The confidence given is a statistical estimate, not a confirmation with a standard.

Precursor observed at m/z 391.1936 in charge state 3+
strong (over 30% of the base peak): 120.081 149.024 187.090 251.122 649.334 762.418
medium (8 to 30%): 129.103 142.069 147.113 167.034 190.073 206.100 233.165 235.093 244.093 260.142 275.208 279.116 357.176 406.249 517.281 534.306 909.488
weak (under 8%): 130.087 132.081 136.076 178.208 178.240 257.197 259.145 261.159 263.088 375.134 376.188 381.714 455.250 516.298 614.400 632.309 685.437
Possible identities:
- MMFLDQMKK (confidence 0.99)
Mods: none
Elemental formula: C51H86N12O13S3
Calculated mass: 1170.5599 Da
Error: -0.8 ppm
Intensity explained: 69%
Backbone bonds with an ion: 7 of 8
Order not shown by the fragments: none
What each peak is: 120.081: imm. F, 129.103: y1-H2O, 130.087: y1-NH3, 147.113: y1, 233.165: internal-FL-CO, 235.093: a2, 244.093: internal-DQ, 251.122: internal-MF-CO, 257.197: y2-H2O, 259.145: y4-NH3++, 260.142: internal-MK, 261.159: internal-FL, 263.088: b2, 275.208: y2, 279.116: internal-MF, 357.176: internal-LDQ, 375.134: internal-DQM, 376.188: internal-FLD, 381.714: y6++, 406.249: y3, 455.250: y7++, 516.298: y4-H2O, 517.281: y4-NH3, 534.306: y4, 632.309: y5-NH3, 649.334: y5, 762.418: y6, 909.488: y7

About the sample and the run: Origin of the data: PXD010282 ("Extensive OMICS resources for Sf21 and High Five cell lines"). Species in the dataset: Spodoptera frugiperda and Trichoplusia ni. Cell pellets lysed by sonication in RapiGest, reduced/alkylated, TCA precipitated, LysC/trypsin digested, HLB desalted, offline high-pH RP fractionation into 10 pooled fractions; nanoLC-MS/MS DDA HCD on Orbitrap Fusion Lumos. Experimental condition: strain: High Five; material: cells; extract: tryptic peptides, high pH reversed-phase prefractionated; method: MaxQuant Andromeda peak list, HCD FTMS. Proteolysis: trypsin. Where isotope peaks gave a fragment's charge, it was converted to its singly charged m/z.